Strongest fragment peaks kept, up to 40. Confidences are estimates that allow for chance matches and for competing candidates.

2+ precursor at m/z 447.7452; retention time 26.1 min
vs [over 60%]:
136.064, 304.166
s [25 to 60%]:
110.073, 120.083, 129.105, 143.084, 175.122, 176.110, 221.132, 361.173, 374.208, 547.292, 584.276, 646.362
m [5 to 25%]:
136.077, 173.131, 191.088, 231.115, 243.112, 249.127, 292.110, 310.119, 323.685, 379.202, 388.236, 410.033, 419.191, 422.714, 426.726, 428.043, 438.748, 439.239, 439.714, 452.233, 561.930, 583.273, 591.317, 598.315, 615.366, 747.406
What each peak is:
120.083	Imm-F
175.122	y1
221.132	a2
231.115	b2-18
249.127	b2
304.166	y2
323.685	y5^2
374.208	y6^2
419.191	y3
547.292	y4
591.317	b5
646.362	y5
747.406	y6
Assignment: FTVKDER
Match probability: 0.99
Precursor error: +16.9 ppm | Bonds covered: 6 of 6 | Stretches of unproven order: none

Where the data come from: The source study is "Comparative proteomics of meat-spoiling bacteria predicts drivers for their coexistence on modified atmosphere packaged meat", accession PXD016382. The sample: material: bacterial cells; medium: meat simulation medium; time: exponential growth phase. Digest: trypsin. Tandem mass spectra were obtained on Q Exactive HF-X by means of HCD fragmentation.